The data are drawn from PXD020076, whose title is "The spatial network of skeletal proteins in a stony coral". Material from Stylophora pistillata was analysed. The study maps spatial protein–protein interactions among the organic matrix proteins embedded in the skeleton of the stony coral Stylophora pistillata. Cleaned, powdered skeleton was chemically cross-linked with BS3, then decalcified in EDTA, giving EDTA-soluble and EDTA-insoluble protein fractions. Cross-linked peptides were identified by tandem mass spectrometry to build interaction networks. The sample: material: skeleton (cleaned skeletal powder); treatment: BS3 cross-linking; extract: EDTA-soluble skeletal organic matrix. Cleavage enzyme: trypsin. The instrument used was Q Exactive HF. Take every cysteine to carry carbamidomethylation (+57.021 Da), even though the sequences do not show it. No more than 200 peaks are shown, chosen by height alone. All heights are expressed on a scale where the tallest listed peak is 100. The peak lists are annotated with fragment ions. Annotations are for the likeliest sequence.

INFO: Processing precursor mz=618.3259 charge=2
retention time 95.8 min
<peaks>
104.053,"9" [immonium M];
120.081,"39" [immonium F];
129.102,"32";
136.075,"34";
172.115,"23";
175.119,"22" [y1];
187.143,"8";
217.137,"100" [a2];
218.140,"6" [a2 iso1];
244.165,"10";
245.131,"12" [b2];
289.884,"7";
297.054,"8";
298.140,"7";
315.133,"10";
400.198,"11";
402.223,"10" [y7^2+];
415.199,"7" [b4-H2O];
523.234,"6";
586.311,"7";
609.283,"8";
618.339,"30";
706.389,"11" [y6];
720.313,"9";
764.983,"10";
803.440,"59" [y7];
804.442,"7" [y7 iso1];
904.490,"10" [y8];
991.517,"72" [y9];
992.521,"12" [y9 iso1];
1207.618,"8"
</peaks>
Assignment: MISTPSSFIPR
Confidence: confident
Chemical formula: C55H90N14O16S | Precursor mass error: -0.6 ppm | Share of listed intensity explained: 62% | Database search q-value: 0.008